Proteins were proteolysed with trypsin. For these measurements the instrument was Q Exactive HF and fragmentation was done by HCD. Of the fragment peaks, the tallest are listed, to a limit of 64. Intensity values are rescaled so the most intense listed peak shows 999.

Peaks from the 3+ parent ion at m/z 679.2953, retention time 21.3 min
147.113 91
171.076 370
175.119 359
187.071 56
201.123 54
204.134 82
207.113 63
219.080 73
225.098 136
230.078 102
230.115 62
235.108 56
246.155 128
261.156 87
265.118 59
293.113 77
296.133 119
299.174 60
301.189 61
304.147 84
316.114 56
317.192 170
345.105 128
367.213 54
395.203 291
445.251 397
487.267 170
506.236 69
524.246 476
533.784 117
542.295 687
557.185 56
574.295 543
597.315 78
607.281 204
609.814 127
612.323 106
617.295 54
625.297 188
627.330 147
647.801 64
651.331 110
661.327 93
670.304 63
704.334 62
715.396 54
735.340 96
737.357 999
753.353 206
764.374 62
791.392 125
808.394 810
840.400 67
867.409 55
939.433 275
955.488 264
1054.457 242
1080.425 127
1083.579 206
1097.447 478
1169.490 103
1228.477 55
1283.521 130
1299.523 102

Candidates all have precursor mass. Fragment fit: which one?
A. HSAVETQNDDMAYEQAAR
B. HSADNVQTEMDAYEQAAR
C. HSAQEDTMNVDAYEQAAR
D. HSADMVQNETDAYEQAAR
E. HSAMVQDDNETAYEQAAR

A, which is HSAVETQNDDMAYEQAAR. b and y ions with a match: 20 for A, 12 for B, 11 for C, 11 for D and 11 for E.

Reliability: 99%
Peak identities:
* 175.119 = y1
* 207.113 = int(AY-CO)
* 225.098 = b2
* 230.078 = int(ND)
* 230.115 = int(TQ)
* 235.108 = int(AY)
* 246.155 = y2
* 265.118 = int(YE-CO)
* 293.113 = int(YE)
* 296.133 = b3
* 304.147 = b6-H2O++
* 317.192 = y3
* 345.105 = int(NDD)
* 395.203 = b4
* 445.251 = y4
* 506.236 = b5-H2O
* 524.246 = b5
* 574.295 = y5
* 607.281 = b6-H2O
* 625.297 = b6
* 735.340 = b7-H2O
* 737.357 = y6
* 753.353 = b7
* 808.394 = y7
* 939.433 = y8
* 1054.457 = y9
* 1080.425 = b10-NH3
* 1097.447 = b10
* 1169.490 = y10
* 1228.477 = b11
* 1283.521 = y11
* 1299.523 = b12